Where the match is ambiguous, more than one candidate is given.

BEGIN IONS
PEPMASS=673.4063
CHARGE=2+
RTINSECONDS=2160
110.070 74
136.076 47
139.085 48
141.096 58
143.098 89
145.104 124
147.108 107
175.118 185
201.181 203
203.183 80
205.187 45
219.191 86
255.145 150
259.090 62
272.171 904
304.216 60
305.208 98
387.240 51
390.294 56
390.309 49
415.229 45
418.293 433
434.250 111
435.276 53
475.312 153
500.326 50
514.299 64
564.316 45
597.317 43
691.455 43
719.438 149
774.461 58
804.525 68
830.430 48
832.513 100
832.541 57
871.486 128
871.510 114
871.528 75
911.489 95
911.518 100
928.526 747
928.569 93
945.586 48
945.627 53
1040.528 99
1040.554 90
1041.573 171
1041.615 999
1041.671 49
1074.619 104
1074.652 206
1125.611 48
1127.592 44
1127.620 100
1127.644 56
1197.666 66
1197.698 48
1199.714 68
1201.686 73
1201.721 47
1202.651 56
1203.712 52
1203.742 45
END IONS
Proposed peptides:
#1 [+304.2054]-LGPFILEPR (almost certain, 99%)
Chemical formula: C57[13C]7H104N15[15N]O15
Calculated monoisotopic mass: 1344.8072 Da
Share of listed intensity explained: 44%
Bonds covered: 7 of 8
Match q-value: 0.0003
Protein: NADH dehydrogenase (TEU_08450, A0A097QV53)
Measured neutral mass: 1344.798 Da
Assigned peaks: y1 175.118, y2 272.171, y4 514.299, y6 774.461, y7 871.510, y8 928.526, b1 418.293, b2 475.312, b4 719.438, b5 832.513, b7 1074.652, y2-NH3 255.145, y8-NH3 911.489, a1 390.309, a5 804.525

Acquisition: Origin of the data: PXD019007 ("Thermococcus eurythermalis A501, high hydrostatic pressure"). The sample was taken from Thermococcus eurythermalis. Conditions of this sample: strain: A501; material: cells; medium: Thermococcales rich medium; genome: CP008887-CP008888. The proteins had been digested by trypsin. Acquisition was done on TripleTOF 5600.